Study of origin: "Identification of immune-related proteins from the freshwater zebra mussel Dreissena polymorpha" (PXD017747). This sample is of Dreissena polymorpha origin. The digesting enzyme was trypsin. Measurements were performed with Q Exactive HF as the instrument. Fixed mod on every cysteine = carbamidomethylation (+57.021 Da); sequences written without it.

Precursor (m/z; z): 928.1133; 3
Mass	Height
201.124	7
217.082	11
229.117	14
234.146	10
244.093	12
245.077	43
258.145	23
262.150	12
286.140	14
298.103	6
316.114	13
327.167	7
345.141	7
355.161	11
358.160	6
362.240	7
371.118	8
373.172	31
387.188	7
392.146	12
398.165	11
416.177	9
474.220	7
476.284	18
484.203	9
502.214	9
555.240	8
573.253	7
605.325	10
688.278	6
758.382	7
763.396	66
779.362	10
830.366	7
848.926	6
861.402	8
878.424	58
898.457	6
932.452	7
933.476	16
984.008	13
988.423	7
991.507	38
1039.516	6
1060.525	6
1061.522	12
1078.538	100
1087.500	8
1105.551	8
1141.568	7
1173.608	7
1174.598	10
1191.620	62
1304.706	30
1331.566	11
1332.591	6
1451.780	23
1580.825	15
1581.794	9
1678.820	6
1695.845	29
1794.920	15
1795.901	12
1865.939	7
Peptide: SGLDEADQTAVDEFLLSLDGTENKSK
Probability: 0.99
Competing matches: none
Modified residues: none
Cleavages seen: 21 of 25
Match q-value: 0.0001
Protein: Enolase (DPMN_159151, A0A9D4IQG2)
Position in protein: 80-105
Observed mass: 2781.318 Da
Order taken from the database: S1-L3, G20-T21, S25-K26
Peak identities: y10 = 1078.538, y7 = 763.396, y11 = 1191.620, y8 = 878.424, int(DE) = 245.077, y9 = 991.507, b4 = 373.172, y12 = 1304.706, y15 = 1695.845, b3 = 258.145, y13 = 1451.780, y4 = 476.284, y17²⁺ = 933.476, y16 = 1794.920, y14 = 1580.825, int(GLD) = 286.140, int(LD) = 229.117, int(DEA) = 316.114, y18²⁺ = 984.008, int(DEF) = 392.146, int(DQ) = 244.093, y10-NH3 = 1061.522, b4-H2O = 355.161, b13 = 1331.566, int(DE-CO) = 217.082, y11-NH3 = 1174.598, y2 = 234.146, y5 = 605.325, int(ADQT) = 416.177, b5-H2O = 484.203, b5 = 502.214, b6-H2O = 555.240, y8-NH3 = 861.402, b11 = 1087.500, y20²⁺ = 1105.551, a5 = 474.220, int(LS) = 201.124, y3 = 362.240, b6 = 573.253, b10 = 988.423, int(DQT) = 345.141, y17 = 1865.939, y11-H2O = 1173.608, int(TAVD) = 387.188, y19-NH3²⁺ = 1039.516, y10-H2O = 1060.525, int(LDE) = 358.160, int(DEA-H2O) = 298.103, y15-NH3 = 1678.820, b7 = 688.278